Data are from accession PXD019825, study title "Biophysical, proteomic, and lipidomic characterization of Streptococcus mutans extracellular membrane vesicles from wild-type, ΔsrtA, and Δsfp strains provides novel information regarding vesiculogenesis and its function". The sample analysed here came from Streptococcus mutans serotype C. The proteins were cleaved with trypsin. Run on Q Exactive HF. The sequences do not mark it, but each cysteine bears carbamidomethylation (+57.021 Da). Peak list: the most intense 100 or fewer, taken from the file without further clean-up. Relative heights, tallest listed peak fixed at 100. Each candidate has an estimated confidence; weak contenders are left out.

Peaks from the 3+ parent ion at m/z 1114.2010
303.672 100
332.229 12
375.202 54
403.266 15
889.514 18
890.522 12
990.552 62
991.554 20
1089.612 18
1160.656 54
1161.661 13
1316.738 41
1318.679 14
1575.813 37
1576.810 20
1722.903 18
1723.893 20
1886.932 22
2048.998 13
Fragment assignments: 332.229 is y3 | 403.266 is y4 | 889.514 is y9 | 890.522 is y9 isotope | 990.552 is y10 | 991.554 is y10 isotope | 1089.612 is y11 | 1160.656 is y12 | 1161.661 is y12 isotope | 1316.738 is y14 | 1575.813 is y17 | 1576.810 is y17 isotope | 1722.903 is y18 | 1723.893 is y18 isotope | 2048.998 is y20
Peptide candidates:
* DIFATDSQNNWYYFGSDGVAVTGSQTIAGKK (uncertain, 45%)
* NIFATDSQNNWYYFGSDGVAVTGSQTIAGKK with an M+1 precursor (uncertain, 45%)
The evidence is split between these peptides.